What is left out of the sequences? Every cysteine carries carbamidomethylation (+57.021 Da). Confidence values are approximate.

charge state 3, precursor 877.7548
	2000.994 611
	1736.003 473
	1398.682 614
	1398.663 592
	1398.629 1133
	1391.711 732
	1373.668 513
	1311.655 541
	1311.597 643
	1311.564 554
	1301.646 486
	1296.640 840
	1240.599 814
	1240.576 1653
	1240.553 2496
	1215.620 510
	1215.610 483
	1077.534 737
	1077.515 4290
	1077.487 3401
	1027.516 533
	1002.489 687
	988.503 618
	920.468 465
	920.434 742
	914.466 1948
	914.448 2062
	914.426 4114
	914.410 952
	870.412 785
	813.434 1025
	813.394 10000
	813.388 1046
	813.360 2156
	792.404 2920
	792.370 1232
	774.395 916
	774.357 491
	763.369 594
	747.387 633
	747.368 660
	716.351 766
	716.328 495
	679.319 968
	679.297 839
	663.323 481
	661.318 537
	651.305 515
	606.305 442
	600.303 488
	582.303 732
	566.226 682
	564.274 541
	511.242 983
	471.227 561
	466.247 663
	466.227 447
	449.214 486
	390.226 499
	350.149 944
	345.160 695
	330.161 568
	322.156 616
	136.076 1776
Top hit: YWTDLLPVSSASAYYTPSYYQR [very strong, 99%]
PTMs: none
Chemical formula: C124H171N27O37
Calculated monoisotopic mass: 2630.2329 Da
Error: +3.7 ppm
Share of listed intensity explained: 39%
Backbone bonds with an ion: 13 of 21
Organism: Strongyloides stercoralis
Peak labels: 466.247 y3+ | 716.328 y5+ | 813.388 y6+ | 914.426 y7+ | 1077.487 y8+ | 1240.553 y9+ | 1311.597 y10+ | 1398.629 y11+ | 920.434 y16++ | 350.149 b2+ | 566.226 b4+ | 679.319 b5+ | 792.404 b6+ | 988.503 b8+ | 1391.711 b13+ | 449.214 y3-NH3+ | 813.360 y14-H2O++ | 774.395 b6-H2O+ | 1215.610 b11-H2O+ | 1373.668 b13-H2O+ | 322.156 a2+ | 136.076 Y immonium

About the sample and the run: The sample is from Strongyloides stercoralis. The peptides come from proteins digested with trypsin. Tandem mass spectra were obtained on TripleTOF 5600.